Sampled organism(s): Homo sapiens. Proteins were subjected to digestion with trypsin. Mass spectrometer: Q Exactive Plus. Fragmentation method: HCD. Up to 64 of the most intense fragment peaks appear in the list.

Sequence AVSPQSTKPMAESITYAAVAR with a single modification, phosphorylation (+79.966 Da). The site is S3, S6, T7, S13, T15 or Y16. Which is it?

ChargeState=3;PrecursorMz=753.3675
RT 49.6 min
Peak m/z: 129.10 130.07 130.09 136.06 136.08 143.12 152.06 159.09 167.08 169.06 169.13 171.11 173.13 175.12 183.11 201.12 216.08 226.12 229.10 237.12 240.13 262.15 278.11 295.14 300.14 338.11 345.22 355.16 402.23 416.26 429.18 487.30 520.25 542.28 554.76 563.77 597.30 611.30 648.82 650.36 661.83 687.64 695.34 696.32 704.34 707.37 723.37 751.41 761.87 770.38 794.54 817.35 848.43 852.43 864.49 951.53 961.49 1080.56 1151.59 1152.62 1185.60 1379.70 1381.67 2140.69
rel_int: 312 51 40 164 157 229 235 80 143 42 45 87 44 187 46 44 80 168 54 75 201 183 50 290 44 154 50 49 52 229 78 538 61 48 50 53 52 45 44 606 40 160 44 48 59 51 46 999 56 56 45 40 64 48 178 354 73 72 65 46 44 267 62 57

Checked against b3 at 338.11 and y16^2+ at 848.43: S3 fits, no fit for S6. The signal assigned to b3 at 338.11 and y16^2+ at 848.43 is compatible with S3 and not with T7. The fragment evidence, b3 at 338.11, y9 at 951.53 and y13 at 1379.70, agrees with S3 but not with S13. The site turns out to be S3: AVS[+79.9663]PQSTKPMAESITYAAVAR.

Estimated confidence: 99%
Peak labels: 751.41 is y7, 650.36 is y6, 487.30 is y5, 951.53 is y9, 1379.70 is y13, 416.26 is y4, 143.12 is a2, 240.13 is b3-H3PO4, 175.12 is y1, 864.49 is y8, 226.12 is int. PQ, 136.08 is Imm-Y, 338.11 is b3, 171.11 is b2, 429.18 is int. PMAE, 1080.56 is y10, 848.43 is y16^2+, 229.10 is int. PM, 345.22 is y3, 183.11 is int. SI-H2O, 173.13 is int. SI-CO, 300.14 is int. PMA, 648.82 is b13-H3PO4^2+, 201.12 is int. SI